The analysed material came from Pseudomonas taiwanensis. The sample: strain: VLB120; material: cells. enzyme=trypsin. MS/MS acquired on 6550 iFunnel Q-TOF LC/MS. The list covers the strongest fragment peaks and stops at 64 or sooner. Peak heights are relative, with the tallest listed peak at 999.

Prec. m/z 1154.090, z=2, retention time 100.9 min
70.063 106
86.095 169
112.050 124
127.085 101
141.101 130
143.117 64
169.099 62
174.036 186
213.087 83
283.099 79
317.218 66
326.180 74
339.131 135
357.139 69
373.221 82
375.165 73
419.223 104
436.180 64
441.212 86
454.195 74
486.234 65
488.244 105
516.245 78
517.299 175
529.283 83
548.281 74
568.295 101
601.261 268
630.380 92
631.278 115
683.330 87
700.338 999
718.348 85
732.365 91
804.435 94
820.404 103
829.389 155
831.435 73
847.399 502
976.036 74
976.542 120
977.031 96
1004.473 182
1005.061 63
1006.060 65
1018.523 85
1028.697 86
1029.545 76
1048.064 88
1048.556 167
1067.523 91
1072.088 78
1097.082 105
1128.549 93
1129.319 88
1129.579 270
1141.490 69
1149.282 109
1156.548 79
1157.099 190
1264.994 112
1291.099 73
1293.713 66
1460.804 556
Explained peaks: 317.218 (y3 +GIK) | 517.299 (y5 +AE) | 630.380 (y6 +I) | 1460.804 (y14) | 804.435 (y15++ +F) | 976.036 (y18++ +PFV) | 1048.064 (y20++ +SG) | 213.087 (b2 +DP) | 357.139 (b4 +SG) | 454.195 (b5 +P) | 601.261 (b6 +F) | 700.338 (b7 +V) | 847.399 (b8 +F) | 339.131 (b4-H2O) | 436.180 (b5-H2O) | 829.389 (b8-H2O) | 141.101 (internal PA-CO) | 169.099 (internal PA) | 486.234 (internal PSGPF) | 70.063 (immonium P) | 86.095 (immonium L/I) | 976.542 (y18++ M+1) | 1048.556 (y20++ M+1)
Leading candidate: DPSGPFVFPAYSAVELIAEGIK
Assignment confidence: probable
Modified residues: none
Molecular formula: C109H163N23O32
Share of listed intensity explained: 52%
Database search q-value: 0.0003
Source protein: Branched-chain amino acid ABC transporter substrate-binding protein (HU747_21320, A0ABR6VCN4)
Residues: 294-315
Observed mass: 2306.165 Da
Stretches of unproven order: D1-P2, S3-G4, P9-L16, A18-E19, G20-K22